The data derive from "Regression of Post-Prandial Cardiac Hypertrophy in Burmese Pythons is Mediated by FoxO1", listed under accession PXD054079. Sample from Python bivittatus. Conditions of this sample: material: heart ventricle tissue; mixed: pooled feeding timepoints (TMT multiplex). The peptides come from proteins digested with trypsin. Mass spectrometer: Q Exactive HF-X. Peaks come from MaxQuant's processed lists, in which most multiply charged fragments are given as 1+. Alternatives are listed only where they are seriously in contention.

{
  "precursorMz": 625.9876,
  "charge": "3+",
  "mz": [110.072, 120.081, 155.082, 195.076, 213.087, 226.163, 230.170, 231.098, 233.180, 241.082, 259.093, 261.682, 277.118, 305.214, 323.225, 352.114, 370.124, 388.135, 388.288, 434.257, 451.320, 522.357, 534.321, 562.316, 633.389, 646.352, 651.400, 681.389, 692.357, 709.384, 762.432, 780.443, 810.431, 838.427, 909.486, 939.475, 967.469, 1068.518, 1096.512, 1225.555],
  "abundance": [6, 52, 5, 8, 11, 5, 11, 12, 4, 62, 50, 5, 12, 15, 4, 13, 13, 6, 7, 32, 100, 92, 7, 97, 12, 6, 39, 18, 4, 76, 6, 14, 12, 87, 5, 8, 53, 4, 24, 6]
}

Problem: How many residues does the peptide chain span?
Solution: 10 residues in total.

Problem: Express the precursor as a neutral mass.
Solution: From (m/z − 1.00728) × 3 we get 1874.941 Da.

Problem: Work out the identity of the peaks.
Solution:
ion	m/z
y1	451.320
y1++	226.163
y2	522.357
y2++	261.682
y3	651.400
y4	780.443
y5	909.486
b1	434.257
b2	562.316
b3	709.384
b4	838.427
b5	967.469
b6	1096.512
b7	1225.555
y3-H2O	633.389
y4-H2O	762.432
b3-NH3	692.357
a2	534.321
a3	681.389
a4	810.431
a5	939.475
a6	1068.518
internal-EE-CO	231.098
internal-EE-H2O	241.082
internal-EE	259.093
internal-FE	277.118
internal-EEE-H2O	370.124
internal-EEE	388.135
imm(F)	120.081
intact tag	305.214

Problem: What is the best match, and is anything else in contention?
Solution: [TMTpro]-EQFEEEQ[Deamidated]EAK[TMTpro]
How sure: 99%